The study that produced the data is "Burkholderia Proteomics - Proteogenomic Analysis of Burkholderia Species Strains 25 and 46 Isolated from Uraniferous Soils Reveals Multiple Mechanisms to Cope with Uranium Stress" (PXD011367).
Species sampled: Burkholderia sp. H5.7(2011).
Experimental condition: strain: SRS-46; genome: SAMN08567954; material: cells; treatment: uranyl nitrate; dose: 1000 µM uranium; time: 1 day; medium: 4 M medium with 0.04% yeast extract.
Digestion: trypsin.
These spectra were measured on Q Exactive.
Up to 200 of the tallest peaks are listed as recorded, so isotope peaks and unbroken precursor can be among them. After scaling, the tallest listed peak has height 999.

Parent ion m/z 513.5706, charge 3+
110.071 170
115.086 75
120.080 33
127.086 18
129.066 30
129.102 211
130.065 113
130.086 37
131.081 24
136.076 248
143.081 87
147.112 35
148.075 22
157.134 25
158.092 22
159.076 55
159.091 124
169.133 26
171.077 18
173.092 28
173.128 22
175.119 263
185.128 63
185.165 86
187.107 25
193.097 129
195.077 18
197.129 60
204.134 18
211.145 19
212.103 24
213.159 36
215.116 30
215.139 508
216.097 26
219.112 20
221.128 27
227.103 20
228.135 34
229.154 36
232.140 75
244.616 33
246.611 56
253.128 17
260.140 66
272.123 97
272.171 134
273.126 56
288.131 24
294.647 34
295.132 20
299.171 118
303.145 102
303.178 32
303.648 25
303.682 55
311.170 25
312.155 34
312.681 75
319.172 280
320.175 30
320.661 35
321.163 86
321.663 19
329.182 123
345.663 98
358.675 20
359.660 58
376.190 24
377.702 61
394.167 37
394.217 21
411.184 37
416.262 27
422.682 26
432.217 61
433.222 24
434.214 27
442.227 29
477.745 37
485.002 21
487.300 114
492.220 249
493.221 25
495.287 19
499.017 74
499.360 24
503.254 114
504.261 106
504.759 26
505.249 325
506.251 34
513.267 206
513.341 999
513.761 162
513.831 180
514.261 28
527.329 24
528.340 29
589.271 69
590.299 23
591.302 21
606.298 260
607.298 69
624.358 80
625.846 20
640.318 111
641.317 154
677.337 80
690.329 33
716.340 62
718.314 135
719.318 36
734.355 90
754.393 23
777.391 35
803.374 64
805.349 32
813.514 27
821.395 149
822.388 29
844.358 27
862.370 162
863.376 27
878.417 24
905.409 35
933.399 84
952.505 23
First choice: YRD[+57.0215]PESGATWSGR
Certainty: 0.55
Competing matches: [+57.0215]-YRDPESGATWSGR (0.20)
The doubt is over which residue is modified.
Measured neutral mass: 1537.690 Da
Interpreted peaks for the first candidate: 505.249 y4, 319.172 y3, 175.119 y1, 606.298 y5, 492.220 b3, 136.076 immonium Y, 862.370 b7, 821.395 y8, 718.314 b5, 159.091 immonium W, 303.145 b2-NH3, 734.355 y7, 933.399 b8, 677.337 y6, 232.140 y2, 589.271 b4, 607.298 y5 13C, 260.140 int TW-CO, 803.374 y8-H2O, 716.340 y7-H2O, 359.660 b5++, 246.611 b3++, 394.167 b6-H2O++, 719.318 b5 13C, 905.409 a8, 506.251 y4 13C, 294.647 y5-H2O++, 244.616 y4-NH3++, 805.349 b6, 320.175 y3 13C, 129.066 int GA, 215.116 y2-NH3, 173.092 int AT, 844.358 b7-H2O, 863.376 b7 13C, 422.682 b7-H2O++, 216.097 int SGA, 493.221 b3 13C, 288.131 int TW, 158.092 y1-NH3, 227.103 int PE, 358.675 y7-H2O++, 253.128 y4++